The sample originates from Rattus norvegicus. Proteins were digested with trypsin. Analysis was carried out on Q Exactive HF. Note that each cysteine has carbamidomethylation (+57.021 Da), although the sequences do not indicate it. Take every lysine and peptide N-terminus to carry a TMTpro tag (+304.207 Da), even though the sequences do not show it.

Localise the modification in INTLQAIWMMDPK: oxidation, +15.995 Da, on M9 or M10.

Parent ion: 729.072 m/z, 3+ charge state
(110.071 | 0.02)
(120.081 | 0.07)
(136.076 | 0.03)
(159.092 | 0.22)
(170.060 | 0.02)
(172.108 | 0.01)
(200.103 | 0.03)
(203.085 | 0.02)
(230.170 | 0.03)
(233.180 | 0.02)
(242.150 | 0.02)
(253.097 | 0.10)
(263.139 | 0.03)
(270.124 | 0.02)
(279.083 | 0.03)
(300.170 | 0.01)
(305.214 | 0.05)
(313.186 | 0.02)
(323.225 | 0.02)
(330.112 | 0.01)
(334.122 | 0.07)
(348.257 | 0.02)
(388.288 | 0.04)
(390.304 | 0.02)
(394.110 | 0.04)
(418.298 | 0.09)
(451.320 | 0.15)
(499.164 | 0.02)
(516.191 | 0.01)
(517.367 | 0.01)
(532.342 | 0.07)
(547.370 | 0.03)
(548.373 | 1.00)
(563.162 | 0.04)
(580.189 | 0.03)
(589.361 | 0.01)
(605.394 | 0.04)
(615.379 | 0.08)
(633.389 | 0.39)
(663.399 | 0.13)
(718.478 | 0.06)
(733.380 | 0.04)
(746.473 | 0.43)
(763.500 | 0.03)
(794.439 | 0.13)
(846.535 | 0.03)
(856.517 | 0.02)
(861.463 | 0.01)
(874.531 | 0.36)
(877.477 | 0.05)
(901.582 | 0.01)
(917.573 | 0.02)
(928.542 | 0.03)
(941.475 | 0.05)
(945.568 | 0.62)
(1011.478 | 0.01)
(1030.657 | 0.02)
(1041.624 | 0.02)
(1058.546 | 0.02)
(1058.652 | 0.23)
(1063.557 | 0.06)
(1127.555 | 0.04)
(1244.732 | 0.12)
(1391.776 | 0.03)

The modified residue is M9: INTLQAIWM(ox)MDPK. Take y4 at 794.439 and b9 at 1391.776: this evidence fits M9 and not M10.

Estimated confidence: 99%
Interpreted peaks: {"159.092": "Imm-W", "172.108": "int QA-CO", "200.103": "int QA", "242.150": "int LQ", "279.083": "int M(ox)M", "300.170": "int IW", "305.214": "cleaved tag", "313.186": "int LQA", "334.122": "int WM(ox)", "390.304": "a1", "394.110": "int M(ox)MD", "418.298": "b1", "451.320": "y1", "532.342": "b2", "548.373": "y2", "580.189": "int WM(ox)MD", "605.394": "a3", "615.379": "b3-H2O", "633.389": "b3", "663.399": "y3", "718.478": "a4", "746.473": "b4", "794.439": "y4", "846.535": "a5", "856.517": "b5-H2O", "874.531": "b5", "877.477": "y5-CH4SO", "917.573": "a6", "928.542": "b6-NH3", "941.475": "y5", "945.568": "b6", "1030.657": "a7", "1041.624": "b7-NH3", "1058.652": "b7", "1063.557": "y6-CH4SO", "1127.555": "y6", "1244.732": "b8", "1391.776": "b9"}